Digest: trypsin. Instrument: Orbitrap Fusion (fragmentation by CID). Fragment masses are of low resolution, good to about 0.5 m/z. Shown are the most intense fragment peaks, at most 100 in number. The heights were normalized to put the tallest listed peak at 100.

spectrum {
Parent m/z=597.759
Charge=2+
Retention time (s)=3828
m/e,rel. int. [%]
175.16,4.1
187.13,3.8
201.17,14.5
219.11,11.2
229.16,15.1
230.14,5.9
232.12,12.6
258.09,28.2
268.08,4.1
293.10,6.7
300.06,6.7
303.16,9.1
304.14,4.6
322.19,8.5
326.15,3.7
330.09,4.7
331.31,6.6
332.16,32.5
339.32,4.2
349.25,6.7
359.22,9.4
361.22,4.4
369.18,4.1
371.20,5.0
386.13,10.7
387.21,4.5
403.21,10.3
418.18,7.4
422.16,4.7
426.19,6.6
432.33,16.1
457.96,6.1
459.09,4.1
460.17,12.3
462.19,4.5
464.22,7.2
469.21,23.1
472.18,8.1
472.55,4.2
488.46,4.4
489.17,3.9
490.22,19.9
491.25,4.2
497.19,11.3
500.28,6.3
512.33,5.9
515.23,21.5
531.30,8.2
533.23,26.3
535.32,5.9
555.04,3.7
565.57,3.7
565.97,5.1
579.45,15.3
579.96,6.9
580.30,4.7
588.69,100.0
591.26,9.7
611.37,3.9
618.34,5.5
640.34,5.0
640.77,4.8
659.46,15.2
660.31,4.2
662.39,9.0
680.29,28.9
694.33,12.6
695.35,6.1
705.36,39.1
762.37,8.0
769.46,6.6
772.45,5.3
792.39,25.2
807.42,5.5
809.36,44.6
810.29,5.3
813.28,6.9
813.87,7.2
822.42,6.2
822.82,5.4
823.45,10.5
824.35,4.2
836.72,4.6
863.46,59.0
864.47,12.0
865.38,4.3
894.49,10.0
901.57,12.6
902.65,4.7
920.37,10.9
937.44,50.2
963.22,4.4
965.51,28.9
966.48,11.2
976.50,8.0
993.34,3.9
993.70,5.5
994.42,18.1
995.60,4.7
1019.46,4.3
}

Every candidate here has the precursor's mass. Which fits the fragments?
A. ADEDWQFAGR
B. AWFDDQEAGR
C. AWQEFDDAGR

C

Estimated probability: 99%
Fragment matches: 175.16 -> y1, 232.12 -> y2, 303.16 -> y3, 418.18 -> y4, 533.23 -> y5, 680.29 -> y6, 809.36 -> y7, 937.44 -> y8, 469.21 -> y8^2, 258.09 -> b2, 386.13 -> b3, 515.23 -> b4, 662.39 -> b5, 920.37 -> y8-NH3, 369.18 -> b3-NH3, 497.19 -> b4-H2O, 588.69 -> precursor-H2O^2, 810.29 -> y7 isotope